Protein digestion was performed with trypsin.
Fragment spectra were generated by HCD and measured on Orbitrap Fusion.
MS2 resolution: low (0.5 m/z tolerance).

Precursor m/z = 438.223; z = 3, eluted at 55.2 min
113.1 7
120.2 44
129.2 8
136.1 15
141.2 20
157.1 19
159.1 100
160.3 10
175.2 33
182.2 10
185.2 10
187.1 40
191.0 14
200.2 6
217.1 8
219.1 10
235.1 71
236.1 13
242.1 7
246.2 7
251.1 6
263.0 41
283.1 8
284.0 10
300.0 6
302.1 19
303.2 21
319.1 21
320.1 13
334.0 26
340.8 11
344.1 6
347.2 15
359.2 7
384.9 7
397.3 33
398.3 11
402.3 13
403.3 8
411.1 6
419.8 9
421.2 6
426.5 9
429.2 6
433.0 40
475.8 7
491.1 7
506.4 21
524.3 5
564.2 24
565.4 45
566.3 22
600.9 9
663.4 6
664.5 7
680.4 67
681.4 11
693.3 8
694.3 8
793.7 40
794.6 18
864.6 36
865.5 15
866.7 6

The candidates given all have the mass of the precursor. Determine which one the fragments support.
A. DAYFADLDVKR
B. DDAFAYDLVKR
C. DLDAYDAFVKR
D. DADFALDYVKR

D.

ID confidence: 99%
Peak labels: imm. F 120.2, imm. Y 136.1, a2 159.1, y1 175.2, b2 187.1, b3 302.1, y2 303.2, y5^2+ 340.8, y6^2+ 397.3, y3 402.3, a4 421.2, y7^2+ 433.0, y8^2+ 506.4, y9^2+ 564.2, y4 565.4, y4 iso1 566.3, y5-NH3 663.4, y5 680.4, y5 iso1 681.4, y6 793.7, y6 iso1 794.6, y7 864.6, y7 iso1 865.5